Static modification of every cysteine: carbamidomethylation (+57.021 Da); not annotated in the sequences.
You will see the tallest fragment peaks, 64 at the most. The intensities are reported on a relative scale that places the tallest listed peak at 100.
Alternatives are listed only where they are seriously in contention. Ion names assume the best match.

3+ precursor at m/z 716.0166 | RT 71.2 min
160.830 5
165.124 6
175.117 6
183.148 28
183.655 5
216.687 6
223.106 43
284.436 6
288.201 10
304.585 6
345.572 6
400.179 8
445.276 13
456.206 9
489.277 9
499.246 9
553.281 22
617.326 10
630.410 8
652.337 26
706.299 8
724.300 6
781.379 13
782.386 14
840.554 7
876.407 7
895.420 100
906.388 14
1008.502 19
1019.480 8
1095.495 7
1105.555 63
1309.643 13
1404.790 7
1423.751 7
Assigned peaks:
175.117,y1
288.201,y2
489.277,y4
652.337,y5
781.379,y6
895.420,y7
1008.502,y8
1105.555,y9
553.281,y9++
1309.643,y11
706.299,b7-H2O
876.407,b9-H2O
223.106,a2
Top hit: SYGTDVTLGFPINEYNSLR (99%)
PTMs: none | Molecular formula: C96H144N24O32 | Calculated monoisotopic mass: 2145.0378 Da | Error: -4.6 ppm | Intensity explained: 63% | Cleavages seen: 9 of 18 | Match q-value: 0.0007 | Measured neutral mass: 2145.028 Da

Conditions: The protease here was trypsin. Spectra were acquired by HCD fragmentation; the instrument was Orbitrap Fusion Lumos.